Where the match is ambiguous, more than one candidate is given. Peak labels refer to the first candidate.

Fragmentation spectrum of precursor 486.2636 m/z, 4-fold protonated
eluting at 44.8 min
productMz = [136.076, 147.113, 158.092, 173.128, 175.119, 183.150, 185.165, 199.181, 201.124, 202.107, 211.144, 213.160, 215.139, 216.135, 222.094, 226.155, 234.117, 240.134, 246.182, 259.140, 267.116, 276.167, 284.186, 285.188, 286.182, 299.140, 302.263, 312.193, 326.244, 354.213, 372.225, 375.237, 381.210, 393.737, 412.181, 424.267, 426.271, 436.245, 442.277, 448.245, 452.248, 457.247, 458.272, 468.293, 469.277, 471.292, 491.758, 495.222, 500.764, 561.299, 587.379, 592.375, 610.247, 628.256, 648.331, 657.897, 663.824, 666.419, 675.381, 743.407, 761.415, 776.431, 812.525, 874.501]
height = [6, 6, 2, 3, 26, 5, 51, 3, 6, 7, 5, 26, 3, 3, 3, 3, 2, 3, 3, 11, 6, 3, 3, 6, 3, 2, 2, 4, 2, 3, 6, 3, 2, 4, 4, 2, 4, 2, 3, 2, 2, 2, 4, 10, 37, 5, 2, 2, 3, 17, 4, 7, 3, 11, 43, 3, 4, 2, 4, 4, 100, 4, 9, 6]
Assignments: y1 +K = 147.113, y2 +V = 246.182, y5 +DIL = 587.379, y7 +PK = 812.525, y11++ = 592.375, y12++ +M = 657.897, b2 +[Gln->pyro-Glu]-QK = 240.134, b4 +GD = 412.181, b6 +TD = 628.256, y5-H2O++ = 285.188, b5-H2O = 495.222, b6-H2O = 610.247
Top candidate: [Gln->pyro-Glu]-QKGDTDMGSKVPKDILVK
P(correct): 90%
Elemental formula: C84H144N22O28S
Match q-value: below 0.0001
Species: Ectocarpus siliculosus

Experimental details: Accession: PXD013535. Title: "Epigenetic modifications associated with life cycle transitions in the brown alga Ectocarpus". Sample species: Ectocarpus siliculosus. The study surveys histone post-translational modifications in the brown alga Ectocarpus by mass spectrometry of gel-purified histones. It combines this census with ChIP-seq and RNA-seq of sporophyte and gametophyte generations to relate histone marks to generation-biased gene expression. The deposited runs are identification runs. Sample conditions: strain: Ec32; material: histones from isolated nuclei; extract: acid-extracted histones, SDS-PAGE gel band, protease digest. Peptides were produced with trypsin as the protease. Fragmentation: HCD; instrument: Q Exactive HF-X.